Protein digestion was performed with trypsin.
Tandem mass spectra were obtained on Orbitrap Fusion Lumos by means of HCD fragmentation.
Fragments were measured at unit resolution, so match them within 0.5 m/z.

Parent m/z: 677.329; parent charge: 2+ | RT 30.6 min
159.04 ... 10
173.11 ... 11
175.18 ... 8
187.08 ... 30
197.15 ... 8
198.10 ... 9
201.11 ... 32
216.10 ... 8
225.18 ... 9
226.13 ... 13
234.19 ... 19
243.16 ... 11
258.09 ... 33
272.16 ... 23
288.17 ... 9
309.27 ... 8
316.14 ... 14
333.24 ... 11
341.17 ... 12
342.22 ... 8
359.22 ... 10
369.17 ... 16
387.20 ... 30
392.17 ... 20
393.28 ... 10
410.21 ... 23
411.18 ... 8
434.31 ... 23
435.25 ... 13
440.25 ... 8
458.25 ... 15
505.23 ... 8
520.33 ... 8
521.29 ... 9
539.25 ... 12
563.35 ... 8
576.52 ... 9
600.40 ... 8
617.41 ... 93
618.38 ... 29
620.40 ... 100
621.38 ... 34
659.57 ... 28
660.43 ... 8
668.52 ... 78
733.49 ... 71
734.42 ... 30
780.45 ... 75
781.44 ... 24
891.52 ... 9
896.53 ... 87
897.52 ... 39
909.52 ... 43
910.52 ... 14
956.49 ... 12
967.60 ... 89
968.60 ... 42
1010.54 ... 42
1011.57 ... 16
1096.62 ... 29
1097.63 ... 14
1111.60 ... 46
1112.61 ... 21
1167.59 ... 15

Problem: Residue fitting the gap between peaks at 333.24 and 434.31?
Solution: Observed difference: 101.07. Matching residue: threonine (T). Residue mass: 101.05.

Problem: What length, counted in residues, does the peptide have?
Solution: It contains 13 residues.

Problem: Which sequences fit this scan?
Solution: ADAEAYLGETVSK
Reliability: 99%

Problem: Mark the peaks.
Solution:
620.40,y(6)
967.60,y(9)
896.53,y(8)
668.52,parent-H2O²⁺
733.49,y(7)
968.60,y(9) 13C
897.52,y(8) 13C
258.09,b(3)
187.08,b(2)
387.20,b(4)
1096.62,y(10)
434.31,y(4)
234.19,y(2)
369.17,b(4)-H2O
458.25,b(5)
1167.59,y(11)
1097.63,y(10) 13C
333.24,y(3)
159.04,a(2)
359.22,a(4)
563.35,y(5)
440.25,b(5)-H2O